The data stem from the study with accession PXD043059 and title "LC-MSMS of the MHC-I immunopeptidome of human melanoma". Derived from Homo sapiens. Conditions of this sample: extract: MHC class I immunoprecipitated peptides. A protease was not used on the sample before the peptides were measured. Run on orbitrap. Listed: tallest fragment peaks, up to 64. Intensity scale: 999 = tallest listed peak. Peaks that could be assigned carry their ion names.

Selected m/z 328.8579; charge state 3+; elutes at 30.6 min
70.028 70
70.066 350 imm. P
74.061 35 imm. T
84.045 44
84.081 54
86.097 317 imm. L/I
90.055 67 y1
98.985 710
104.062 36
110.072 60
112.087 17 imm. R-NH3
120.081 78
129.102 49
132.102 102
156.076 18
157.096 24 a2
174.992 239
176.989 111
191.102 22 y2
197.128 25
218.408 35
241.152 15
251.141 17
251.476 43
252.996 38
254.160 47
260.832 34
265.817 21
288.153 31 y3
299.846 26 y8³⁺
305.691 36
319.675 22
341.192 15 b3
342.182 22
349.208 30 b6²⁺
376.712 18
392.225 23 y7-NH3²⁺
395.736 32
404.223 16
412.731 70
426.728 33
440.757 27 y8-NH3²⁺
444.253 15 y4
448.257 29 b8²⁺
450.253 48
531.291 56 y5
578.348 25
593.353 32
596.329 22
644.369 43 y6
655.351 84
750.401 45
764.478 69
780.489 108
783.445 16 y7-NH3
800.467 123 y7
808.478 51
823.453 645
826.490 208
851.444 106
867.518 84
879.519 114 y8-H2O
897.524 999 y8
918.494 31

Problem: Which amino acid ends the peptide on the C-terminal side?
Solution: A, alanine.

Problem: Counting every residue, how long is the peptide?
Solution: The peptide is 9 residues long.

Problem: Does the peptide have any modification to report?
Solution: Negative.

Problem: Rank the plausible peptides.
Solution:
1. SPRISRPTA (prob. 99%)